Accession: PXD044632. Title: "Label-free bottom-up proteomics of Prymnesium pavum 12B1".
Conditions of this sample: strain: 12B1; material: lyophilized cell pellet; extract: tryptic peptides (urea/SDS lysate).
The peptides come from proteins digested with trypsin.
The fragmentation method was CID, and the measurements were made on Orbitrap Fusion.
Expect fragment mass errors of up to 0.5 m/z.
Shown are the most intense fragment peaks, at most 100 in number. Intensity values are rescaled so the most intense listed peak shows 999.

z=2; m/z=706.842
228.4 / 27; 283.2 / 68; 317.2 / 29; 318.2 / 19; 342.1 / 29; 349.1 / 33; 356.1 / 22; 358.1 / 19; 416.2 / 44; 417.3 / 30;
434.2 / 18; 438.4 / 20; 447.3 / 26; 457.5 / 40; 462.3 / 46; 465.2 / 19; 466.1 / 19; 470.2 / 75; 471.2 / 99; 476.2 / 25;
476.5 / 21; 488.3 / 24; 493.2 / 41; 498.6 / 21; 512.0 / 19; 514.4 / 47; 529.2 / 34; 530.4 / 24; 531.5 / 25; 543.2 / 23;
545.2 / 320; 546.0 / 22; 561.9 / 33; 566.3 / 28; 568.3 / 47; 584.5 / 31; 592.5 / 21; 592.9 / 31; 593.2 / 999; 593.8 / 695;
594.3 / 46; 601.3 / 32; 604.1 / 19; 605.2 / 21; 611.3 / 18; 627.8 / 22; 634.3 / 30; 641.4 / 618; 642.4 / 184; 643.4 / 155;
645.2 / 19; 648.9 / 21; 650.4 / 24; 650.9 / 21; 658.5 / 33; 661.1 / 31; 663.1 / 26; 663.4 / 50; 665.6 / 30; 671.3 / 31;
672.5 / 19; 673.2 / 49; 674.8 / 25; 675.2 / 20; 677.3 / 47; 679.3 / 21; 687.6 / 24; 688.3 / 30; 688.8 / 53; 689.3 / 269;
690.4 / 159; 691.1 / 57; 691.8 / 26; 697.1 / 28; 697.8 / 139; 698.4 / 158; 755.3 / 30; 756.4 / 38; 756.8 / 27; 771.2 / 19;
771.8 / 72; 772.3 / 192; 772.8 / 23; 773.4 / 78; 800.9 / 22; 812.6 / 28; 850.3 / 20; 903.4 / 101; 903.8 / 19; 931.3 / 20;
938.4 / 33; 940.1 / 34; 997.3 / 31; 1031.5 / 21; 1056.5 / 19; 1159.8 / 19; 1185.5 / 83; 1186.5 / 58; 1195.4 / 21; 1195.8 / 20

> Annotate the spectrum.
y4 at 447.3, y6 at 641.4, y7 at 756.4, y8 at 903.4, y9 at 1031.5, y10(2+) at 545.2, y11 at 1185.5, y11(2+) at 593.2, b7 at 772.3, b11 at 1195.4, b5-NH3 at 493.2, b7-NH3 at 755.3, precursor-H2O(2+) at 697.8, y6 isotope at 642.4, y11 isotope at 1186.5

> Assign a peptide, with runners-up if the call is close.
INPGQM(ox)DPPTQAK
ID confidence: secure, 99%

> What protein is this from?
DUF6815 domain-containing protein (AB1Y20_023403, A0AB34JDR4), residues 147 to 159.

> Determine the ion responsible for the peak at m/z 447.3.
Identity of m/z 447.3: y4 - the last 4 residues (TQAK), charge 1+.

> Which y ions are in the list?
y4, y6, y7, y8, y9, y10 and y11.

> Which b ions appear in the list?
b7 and b11.